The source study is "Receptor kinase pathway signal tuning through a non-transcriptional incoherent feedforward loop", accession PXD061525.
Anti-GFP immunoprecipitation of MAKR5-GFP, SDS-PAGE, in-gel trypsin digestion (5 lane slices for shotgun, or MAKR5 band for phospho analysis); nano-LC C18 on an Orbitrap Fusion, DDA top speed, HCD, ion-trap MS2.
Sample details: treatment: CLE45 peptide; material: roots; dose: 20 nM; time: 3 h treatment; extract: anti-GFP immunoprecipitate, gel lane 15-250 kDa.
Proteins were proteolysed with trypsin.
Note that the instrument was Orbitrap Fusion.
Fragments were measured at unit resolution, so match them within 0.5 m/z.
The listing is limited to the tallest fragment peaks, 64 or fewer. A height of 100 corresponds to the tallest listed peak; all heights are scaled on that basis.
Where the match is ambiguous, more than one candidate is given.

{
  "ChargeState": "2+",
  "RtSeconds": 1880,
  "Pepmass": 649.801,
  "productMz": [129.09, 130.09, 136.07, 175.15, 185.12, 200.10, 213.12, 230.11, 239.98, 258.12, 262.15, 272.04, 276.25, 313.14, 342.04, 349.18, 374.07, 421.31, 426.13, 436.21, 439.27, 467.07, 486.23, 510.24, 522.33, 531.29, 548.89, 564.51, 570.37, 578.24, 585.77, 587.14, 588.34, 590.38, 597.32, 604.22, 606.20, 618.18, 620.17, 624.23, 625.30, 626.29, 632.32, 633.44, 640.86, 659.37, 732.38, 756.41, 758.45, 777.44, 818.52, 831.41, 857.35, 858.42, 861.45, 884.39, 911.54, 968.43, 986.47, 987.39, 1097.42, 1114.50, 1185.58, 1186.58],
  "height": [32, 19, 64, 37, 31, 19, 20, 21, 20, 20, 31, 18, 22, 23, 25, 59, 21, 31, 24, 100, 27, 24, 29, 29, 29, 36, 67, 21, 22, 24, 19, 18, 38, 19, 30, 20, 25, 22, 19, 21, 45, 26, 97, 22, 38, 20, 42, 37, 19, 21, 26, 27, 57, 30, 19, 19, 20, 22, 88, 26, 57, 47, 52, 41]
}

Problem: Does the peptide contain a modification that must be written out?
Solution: No modification to report.

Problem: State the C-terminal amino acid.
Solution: Lysine (K).

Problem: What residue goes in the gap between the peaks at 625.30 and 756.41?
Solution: Taking the difference yields 131.11, in agreement with methionine (M), residue mass 131.04.

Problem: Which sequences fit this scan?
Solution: IAQETMDAYEK [99%]

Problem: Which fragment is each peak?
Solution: 129.09 y1-H2O, 136.07 imm. Y, 185.12 b2, 258.12 y2-H2O, 276.25 y2, 313.14 b3 or y5²⁺, 439.27 y3, 510.24 y4, 625.30 y5, 640.86 precursor-H2O²⁺, 756.41 y6, 857.35 y7, 858.42 y7 M+1, 968.43 y8-H2O, 986.47 y8, 987.39 y8 M+1, 1114.50 y9, 1185.58 y10, 1186.58 y10 M+1

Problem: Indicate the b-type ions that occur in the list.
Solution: b2.

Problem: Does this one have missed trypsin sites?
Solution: Missed cleavages: none.

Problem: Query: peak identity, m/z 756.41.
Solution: Ion y6 is the peak at m/z 756.41: the last 6 residues (MDAYEK), charge 1+.